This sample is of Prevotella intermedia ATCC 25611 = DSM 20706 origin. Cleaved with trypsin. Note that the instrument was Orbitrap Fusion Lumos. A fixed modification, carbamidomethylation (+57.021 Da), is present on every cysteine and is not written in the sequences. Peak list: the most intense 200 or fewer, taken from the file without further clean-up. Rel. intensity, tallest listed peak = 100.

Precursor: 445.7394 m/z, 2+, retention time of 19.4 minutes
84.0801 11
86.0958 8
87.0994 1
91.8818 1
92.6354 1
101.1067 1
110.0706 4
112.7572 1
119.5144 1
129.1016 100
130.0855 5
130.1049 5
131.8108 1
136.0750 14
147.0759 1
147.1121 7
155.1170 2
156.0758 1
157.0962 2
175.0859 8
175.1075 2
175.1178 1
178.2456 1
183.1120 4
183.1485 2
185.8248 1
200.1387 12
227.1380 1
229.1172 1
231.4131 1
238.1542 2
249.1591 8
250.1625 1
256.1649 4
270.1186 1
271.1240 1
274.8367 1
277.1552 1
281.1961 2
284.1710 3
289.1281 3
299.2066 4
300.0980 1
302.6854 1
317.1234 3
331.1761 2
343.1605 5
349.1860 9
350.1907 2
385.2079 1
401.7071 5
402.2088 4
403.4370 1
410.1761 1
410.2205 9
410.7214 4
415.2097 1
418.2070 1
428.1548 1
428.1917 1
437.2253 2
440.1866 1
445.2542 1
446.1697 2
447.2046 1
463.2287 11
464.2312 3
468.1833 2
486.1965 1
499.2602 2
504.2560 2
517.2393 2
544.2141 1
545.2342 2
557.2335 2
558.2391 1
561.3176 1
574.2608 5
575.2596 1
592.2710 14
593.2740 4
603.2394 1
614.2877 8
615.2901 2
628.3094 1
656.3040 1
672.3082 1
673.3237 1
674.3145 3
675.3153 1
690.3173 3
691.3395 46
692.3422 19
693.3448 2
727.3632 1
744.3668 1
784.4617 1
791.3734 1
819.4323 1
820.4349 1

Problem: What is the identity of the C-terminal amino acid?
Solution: Lysine, i.e. K.

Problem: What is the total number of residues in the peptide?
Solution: Residue count: 7.

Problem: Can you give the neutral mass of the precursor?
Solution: Computed: 889.464 Da. Method: (m/z − 1.00728) × 2.

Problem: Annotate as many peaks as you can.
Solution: y1 (147.1121) | y2 (349.1860) | y3 (463.2287) | y4 (592.2710) | y5 (691.3395) | y6 (819.4323) | y6 2+ (410.2205) | b2 (200.1387) | b3 (299.2066) | b6 (744.3668) | y1-H2O (129.1016) | y1-NH3 (130.0855) | y2-H2O (331.1761) | y4-H2O (574.2608) | y5-H2O (673.3237) | y5-NH3 (674.3145) | y6-NH3 2+ (401.7071) | b2-NH3 (183.1120) | b3-H2O (281.1961) | precursor-NH3 2+ (437.2253) | int. VEN (343.1605) | int. VENW[+15.9949] (545.2342) | immonium K-NH3 (84.0801) | immonium K (101.1067) | y1-H2O iso1 (130.1049) | y2 iso1 (350.1907) | y6-NH3 2+ iso1 (402.2088) | y6 2+ iso1 (410.7214) | y3 iso1 (464.2312) | y4-H2O iso1 (575.2596) | y4 iso1 (593.2740) | y5-NH3 iso1 (675.3153) | y5 iso1 (692.3422) | y5 iso2 (693.3448) | y6 iso1 (820.4349)

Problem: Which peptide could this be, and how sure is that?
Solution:
1) AKVENW[+15.9949]K	0.90

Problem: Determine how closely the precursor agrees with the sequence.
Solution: The m/z should be 445.7402 in theory, so the error is -1.7 ppm.

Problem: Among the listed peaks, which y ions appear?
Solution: y1, y2, y3, y4, y5 and y6.

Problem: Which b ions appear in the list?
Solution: b2, b3 and b6.

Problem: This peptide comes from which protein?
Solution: Phosphoenolpyruvate carboxykinase (ATP) (pckA, A0A2D3L7E1), residues 171 to 177.